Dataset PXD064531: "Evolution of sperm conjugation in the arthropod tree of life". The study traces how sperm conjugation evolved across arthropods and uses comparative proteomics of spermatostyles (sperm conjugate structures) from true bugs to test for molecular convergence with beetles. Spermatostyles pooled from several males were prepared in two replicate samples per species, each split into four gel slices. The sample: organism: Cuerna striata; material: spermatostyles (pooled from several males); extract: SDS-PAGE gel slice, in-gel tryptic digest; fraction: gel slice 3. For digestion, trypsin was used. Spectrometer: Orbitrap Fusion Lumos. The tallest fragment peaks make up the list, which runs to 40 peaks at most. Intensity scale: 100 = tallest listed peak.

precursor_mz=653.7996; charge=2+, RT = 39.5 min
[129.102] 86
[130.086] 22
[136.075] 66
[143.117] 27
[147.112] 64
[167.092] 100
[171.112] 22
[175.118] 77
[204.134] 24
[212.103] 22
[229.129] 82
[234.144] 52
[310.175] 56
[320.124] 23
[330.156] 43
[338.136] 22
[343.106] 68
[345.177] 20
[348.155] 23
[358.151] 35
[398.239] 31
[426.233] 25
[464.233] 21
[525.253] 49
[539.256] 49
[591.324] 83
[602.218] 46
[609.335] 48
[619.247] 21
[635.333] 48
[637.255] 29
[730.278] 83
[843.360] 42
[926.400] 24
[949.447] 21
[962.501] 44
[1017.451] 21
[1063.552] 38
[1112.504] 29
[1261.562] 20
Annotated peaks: 147.112: y1 | 234.144: y2 | 464.233: y4 | 949.447: y8 | 1112.504: y9 | 358.151: b2 | 602.218: b4 | 730.278: b5 | 843.360: b6 | 129.102: y1-H2O | 130.086: y1-NH3 | 345.177: y3-H2O | 926.400: b7-H2O | 167.092: a1 | 330.156: a2 | 136.075: imm Y
First choice: H(cam)YEDQLTESK (leaning, 80%); else (cam)-HYEDQLTESK (doubtful, 10%)
The site of the modification is ambiguous.
Protein: Cytosol aminopeptidase domain-containing protein (g.27273, A0A1B6GLC1); Position in protein: 78-87; Precursor neutral mass: 1305.585 Da